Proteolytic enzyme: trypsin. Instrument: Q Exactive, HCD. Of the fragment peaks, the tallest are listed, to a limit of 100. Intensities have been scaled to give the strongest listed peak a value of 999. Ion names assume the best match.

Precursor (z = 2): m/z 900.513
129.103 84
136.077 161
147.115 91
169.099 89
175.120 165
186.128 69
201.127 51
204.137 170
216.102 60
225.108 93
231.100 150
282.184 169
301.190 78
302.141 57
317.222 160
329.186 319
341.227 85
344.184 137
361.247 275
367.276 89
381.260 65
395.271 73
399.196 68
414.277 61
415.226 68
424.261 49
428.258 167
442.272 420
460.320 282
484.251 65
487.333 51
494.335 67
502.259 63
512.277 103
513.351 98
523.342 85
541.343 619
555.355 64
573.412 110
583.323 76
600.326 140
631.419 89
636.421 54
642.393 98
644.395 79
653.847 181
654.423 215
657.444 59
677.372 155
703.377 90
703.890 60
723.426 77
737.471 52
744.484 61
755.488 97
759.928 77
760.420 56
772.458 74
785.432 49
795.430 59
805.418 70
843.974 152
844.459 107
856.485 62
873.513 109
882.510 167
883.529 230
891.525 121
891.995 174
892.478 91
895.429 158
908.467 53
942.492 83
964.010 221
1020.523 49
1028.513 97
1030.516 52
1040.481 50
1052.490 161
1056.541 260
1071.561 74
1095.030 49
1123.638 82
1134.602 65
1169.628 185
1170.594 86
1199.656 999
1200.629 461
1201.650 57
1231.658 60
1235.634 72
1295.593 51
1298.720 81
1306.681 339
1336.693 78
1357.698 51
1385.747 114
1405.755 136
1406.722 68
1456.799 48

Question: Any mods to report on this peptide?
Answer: No modification to report.

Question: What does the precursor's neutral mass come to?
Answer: It comes to 1799.011 Da, via (m/z − 1.00728) × 2.

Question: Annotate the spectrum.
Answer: 175.120 [y1 +R], 677.372 [y5], 805.418 [y6 +Q], 942.492 [y7 +H], 1056.541 [y8 +N], 1169.628 [y9 +I], 1306.681 [y10 +H], 653.847 [y10^2], 1405.755 [y11 +V], 703.377 [y11^2], 759.928 [y12^2 +I], 795.430 [y13^2 +A], 843.974 [y14^2 +P], 282.184 [b3 +LPA], 395.271 [b4 +I], 494.335 [b5 +V], 744.484 [b7 +HI], 1123.638 [b10 +NHQ], 367.276 [a4], 891.995 [parent-17^2], 502.259 [int. HINH], 136.077 [immonium Y]

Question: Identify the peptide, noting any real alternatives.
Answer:
1. LPAIVHINHQPYLER | 99%